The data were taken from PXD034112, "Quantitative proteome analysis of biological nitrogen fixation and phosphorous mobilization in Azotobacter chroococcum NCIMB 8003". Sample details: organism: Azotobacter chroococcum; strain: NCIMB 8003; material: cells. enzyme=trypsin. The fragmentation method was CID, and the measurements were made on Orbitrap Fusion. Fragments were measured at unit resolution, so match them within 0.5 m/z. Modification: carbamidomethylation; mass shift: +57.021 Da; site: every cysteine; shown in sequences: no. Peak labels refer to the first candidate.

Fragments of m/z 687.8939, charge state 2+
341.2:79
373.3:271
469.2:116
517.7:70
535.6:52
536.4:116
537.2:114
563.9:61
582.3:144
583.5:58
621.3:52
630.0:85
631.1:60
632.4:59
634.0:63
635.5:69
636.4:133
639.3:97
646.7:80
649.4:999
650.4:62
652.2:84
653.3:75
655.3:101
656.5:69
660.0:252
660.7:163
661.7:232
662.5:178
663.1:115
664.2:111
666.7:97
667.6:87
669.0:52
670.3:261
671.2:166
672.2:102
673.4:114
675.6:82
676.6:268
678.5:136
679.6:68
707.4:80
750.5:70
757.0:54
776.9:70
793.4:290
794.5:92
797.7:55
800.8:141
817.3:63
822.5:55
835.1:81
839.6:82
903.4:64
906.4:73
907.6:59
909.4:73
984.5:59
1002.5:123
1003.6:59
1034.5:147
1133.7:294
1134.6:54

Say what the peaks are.
373.3 y3 +PEK | 536.4 y4 +Y | 649.4 y5 +L | 793.4 y7 +GS | 906.4 y8 +L | 1034.5 y9 +Q | 1133.7 y10 +V | 341.2 b3 +IQV | 469.2 b4 +Q | 582.3 b5 +L | 639.3 b6 +G | 839.6 b8 +SL | 1002.5 b9 +Y | 632.4 y5-17 | 621.3 b6-18 | 822.5 b8-17 | 984.5 b9-18 | 583.5 b5 iso1 | 650.4 y5 iso1 | 794.5 y7 iso1 | 1003.6 b9 iso1 | 1134.6 y10 iso1

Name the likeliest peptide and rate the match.
- IQVQLGSLYPEK (prob. 0.99)

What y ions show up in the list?
y3, y4, y5, y7, y8, y9 and y10.